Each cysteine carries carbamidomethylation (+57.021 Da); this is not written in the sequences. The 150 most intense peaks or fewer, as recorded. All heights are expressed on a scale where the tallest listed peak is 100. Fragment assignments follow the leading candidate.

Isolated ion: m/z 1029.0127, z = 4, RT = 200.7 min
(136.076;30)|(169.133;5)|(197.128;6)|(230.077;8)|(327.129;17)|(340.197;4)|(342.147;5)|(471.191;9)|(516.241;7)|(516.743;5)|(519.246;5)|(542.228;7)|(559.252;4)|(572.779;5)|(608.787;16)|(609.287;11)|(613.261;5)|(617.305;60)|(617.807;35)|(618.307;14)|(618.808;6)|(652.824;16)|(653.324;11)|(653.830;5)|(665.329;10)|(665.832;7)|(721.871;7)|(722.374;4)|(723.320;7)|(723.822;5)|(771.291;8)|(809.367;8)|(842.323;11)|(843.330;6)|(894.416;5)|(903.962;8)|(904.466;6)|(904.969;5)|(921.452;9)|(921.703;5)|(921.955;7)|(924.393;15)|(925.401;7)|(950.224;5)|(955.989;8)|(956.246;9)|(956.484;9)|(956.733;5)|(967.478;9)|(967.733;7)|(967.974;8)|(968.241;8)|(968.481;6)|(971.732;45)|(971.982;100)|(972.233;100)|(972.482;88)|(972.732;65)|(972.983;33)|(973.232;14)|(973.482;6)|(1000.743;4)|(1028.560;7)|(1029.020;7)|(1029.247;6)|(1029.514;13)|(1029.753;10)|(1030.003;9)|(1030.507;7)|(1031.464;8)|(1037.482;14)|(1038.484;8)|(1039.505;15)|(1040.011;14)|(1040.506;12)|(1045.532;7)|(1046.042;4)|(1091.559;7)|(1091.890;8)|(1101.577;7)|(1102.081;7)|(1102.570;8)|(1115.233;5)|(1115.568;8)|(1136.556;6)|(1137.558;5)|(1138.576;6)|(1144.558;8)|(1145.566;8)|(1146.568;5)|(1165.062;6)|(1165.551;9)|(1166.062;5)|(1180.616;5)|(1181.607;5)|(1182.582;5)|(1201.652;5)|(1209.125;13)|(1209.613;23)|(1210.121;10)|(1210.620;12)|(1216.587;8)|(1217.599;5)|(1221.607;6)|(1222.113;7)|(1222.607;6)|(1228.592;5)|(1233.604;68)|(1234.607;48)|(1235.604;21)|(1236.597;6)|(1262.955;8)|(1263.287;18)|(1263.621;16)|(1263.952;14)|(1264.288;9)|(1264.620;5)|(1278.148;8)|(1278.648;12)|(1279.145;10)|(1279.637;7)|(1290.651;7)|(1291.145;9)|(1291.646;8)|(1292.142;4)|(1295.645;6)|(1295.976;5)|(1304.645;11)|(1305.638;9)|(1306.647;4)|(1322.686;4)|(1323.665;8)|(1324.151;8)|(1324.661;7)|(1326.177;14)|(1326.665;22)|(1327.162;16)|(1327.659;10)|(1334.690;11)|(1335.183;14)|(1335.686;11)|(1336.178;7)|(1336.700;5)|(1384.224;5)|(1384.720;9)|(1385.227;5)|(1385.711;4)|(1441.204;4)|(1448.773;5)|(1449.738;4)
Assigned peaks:
mz,ion
340.197,y3
809.367,y7
924.393,y8
1037.482,y9
519.246,y9++
1136.556,y10
1233.604,y11
617.305,y11++
1304.645,y12
652.824,y12++
1039.505,y20++
1165.062,y22++
1221.607,y23++
1278.148,y24++
1334.690,y25++
1384.224,y26++
1138.576,y33+++
1181.607,y34+++
1262.955,y36+++
971.732,y37++++
230.077,b2
327.129,b3
771.291,b7
842.323,b8
1323.665,b26++
1326.177,y25-NH3++
342.147,int. PPM[+15.9949]
471.191,int. PPM[+15.9949]E
542.228,int. PPM[+15.9949]EA
613.261,int. PPM[+15.9949]EAA
136.076,Y immonium
617.807,y11++ isotope
618.307,y11++ 2nd isotope
618.808,y11++ 3rd isotope
653.324,y12++ isotope
653.830,y12++ 2nd isotope
843.330,b8 isotope
925.401,y8 isotope
971.982,y37++++ isotope
972.233,y37++++ 2nd isotope
972.482,y37++++ 3rd isotope
1038.484,y9 isotope
1040.011,y20++ isotope
1040.506,y20++ 2nd isotope
1137.558,y10 isotope
1222.113,y23++ isotope
1222.607,y23++ 2nd isotope
1234.607,y11 isotope
1235.604,y11 2nd isotope
1236.597,y11 3rd isotope
1263.287,y36+++ isotope
1263.621,y36+++ 2nd isotope
1263.952,y36+++ 3rd isotope
1278.648,y24++ isotope
1279.145,y24++ 2nd isotope
1279.637,y24++ 3rd isotope
1305.638,y12 isotope
1306.647,y12 2nd isotope
1335.183,y25++ isotope
1335.686,y25++ 2nd isotope
1336.178,y25++ 3rd isotope
1384.720,y26++ isotope
1385.227,y26++ 2nd isotope
Proposed peptide: NDPPM[+15.9949]EAAGFTAQVIILNHPGQISAGYAPVLDCHTAHIA
Confidence: probable, 90%
Chemical formula: C181H278N50O56S2 | Calculated mass: 4111.9884 Da | Precursor error: +8.1 ppm | Share of listed intensity explained: 59% | Bonds covered: 20 of 38 | From protein: Elongation factor 1-alpha 1 (EEF1A1, P68104) | Location: 331-369 | Species: Homo sapiens | Precursor neutral mass: 4112.022 Da | Residues the ladder does not order: N1-D2, P4-M5, G9-Q13, N18-H19, P20-G26, C33-A36, H37-A39

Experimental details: Species sampled: Homo sapiens. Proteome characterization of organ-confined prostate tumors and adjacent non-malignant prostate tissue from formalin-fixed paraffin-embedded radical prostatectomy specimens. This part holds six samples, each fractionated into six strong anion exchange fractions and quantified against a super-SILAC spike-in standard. The sample: material: prostate tissue, FFPE radical prostatectomy; extract: whole cell protein extract, FASP digest; method: super-SILAC spike-in, SAX fractionation, Q Exactive. MS2 fragmentation method: HCD.